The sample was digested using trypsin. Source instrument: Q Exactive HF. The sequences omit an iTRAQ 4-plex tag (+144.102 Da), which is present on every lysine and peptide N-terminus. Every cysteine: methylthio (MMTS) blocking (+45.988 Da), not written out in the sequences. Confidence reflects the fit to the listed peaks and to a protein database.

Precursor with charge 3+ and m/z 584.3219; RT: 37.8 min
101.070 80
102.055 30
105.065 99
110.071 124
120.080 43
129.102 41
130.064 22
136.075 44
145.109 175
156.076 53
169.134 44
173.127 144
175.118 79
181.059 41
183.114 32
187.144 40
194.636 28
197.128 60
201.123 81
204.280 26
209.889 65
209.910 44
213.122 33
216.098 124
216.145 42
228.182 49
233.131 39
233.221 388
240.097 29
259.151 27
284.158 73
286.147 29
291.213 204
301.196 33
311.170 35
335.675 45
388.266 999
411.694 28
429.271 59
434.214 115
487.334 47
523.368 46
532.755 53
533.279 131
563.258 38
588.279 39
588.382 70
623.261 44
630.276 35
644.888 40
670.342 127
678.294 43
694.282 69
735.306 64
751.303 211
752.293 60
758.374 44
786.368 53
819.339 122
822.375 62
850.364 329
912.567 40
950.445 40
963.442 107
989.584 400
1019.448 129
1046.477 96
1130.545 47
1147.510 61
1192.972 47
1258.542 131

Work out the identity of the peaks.
imm(E) at 102.055 | intact tag at 145.109 | y2++ at 194.636 | b1 at 216.145 | y1 at 291.213 | y2 at 388.266 | y3 at 487.334 | y4 at 588.382 | b5 at 694.282 | b6 at 751.303 | b7-CH4SO at 786.368 | a7 at 822.375 | b7 at 850.364 | b8 at 963.442 | b9-H2O at 1046.477

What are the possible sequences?
ASM[Oxidation]EDGVLTVTVPK
Est. probability: 99%

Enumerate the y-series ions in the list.
y1, y2, y3 and y4.